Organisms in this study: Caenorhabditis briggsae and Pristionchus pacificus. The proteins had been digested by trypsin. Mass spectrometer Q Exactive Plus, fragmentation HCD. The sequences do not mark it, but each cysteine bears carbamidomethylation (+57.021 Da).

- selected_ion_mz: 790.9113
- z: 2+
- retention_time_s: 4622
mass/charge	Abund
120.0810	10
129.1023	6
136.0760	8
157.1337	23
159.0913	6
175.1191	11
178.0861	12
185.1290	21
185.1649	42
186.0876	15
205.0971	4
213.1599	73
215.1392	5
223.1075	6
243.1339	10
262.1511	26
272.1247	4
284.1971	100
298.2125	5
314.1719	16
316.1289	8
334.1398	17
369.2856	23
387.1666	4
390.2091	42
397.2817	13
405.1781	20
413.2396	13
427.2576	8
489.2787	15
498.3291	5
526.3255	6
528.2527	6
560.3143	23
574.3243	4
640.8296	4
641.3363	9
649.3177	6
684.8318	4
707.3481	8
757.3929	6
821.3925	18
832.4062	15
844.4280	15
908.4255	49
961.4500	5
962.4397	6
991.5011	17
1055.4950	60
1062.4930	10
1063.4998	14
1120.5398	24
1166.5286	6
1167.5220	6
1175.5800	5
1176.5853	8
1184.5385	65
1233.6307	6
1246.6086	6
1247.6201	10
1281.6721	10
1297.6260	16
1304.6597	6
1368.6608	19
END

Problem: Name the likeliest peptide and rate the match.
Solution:
* VLAIEFSNM(+15.99)AVQSR | 0.99

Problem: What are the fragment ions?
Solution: imm(F) (120.0810); int LA-CO (157.1337); y1 (175.1191); int LA (185.1290); a2 (185.1649); b2 (213.1599); int IE-CO (215.1392); int IE (243.1339); y2 (262.1511); b3 (284.1971); int LAI (298.2125); int AIE (314.1719); a4 (369.2856); y3 (390.2091); b4 (397.2817); int LAIE (427.2576); y4 (489.2787); a5 (498.3291); b5 (526.3255); y9 2+ (528.2527); y5 (560.3143); y11 2+ (649.3177); y12 2+ (684.8318); y6 (707.3481); y7-CH4SO (757.3929); y7 (821.3925); y8-CH4SO (844.4280); y8 (908.4255); y9-CH4SO (991.5011); y9 (1055.4950); y10-CH4SO (1120.5398); y10-H2O (1166.5286); y10-NH3 (1167.5220); y10 (1184.5385); y11-CH4SO (1233.6307); y11 (1297.6260); y12-CH4SO (1304.6597); y12 (1368.6608)

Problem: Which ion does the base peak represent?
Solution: Peak m/z 284.1971 -> b3: the first 3 residues (VLA), charge 1+.

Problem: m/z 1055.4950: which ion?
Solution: m/z 1055.4950 is y9: the last 9 residues (FSNMAVQSR), charge 1+.

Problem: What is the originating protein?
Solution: Serine/threonine-protein phosphatase (WBGene00102508, A0A2A6BZX7, Pristionchus pacificus), residues 765 to 778.